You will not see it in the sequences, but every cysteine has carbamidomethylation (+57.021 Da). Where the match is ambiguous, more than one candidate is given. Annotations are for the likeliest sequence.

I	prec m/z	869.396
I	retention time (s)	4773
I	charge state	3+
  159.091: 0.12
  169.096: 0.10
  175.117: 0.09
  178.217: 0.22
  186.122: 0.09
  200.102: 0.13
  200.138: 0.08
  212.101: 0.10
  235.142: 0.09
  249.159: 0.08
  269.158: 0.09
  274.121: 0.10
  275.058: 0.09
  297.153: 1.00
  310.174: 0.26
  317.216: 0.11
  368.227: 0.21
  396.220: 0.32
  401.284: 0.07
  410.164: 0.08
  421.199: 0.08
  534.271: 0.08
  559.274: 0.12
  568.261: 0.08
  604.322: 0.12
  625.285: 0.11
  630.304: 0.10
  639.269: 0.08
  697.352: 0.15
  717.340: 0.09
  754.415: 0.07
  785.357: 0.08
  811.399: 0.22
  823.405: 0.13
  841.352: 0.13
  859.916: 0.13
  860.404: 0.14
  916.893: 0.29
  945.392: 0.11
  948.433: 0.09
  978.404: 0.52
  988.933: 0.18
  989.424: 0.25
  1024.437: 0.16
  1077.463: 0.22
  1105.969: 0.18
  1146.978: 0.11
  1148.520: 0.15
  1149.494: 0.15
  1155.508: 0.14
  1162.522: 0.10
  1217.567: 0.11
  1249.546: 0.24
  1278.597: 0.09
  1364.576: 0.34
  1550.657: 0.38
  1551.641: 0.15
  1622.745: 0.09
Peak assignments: 310.17 y2 +YK | 568.26 y4 +EE | 841.35 y7 +DAS | 978.40 y8 +H | 1077.46 y9 +V | 1148.52 y10 +A | 1249.55 y11 +T | 625.29 y11 2+ | 1364.58 y12 +D | 1550.66 y13 +W | 916.89 y16 2+ +PNA | 945.39 y17 2+ +G | 988.93 y18 2+ +S | 1024.44 y19 2+ +A | 1105.97 y20 2+ +Y | 1155.51 y21 2+ +V | 169.10 b2 +PA | 297.15 b3 +Q | 396.22 b4 +V | 559.27 b5 +Y | 717.34 b7 +AS | 421.20 y3-H2O | 1146.98 y21-NH3 2+ | 269.16 a3 | 368.23 a4 | 200.10 int AQ | 212.10 int PN | 159.09 immonium W
Rank 1: PAQVYASGPNAWDTAVHDASEEYK - very strong, 99%
PTMs: none
Monoisotopic mass: 2605.1721 Da
Explained intensity: 63%
From protein: Transmembrane protein 222 (TMEM222, Q9H0R3)
Peptide ends: one end was not made by the enzyme
Order not fixed by the main ion series: P1-A2, P9-A11, D18-S20, Y23-K24

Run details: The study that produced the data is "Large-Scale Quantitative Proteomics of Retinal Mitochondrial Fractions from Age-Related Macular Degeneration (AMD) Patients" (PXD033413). The sample was obtained from Homo sapiens. Conditions of this sample: material: retinal pigment epithelium, organelle-enriched fraction; clinical group: early AMD (Minnesota Grading System stage 2). Enzymatic digestion was performed using trypsin. Data acquired on Orbitrap Fusion Lumos.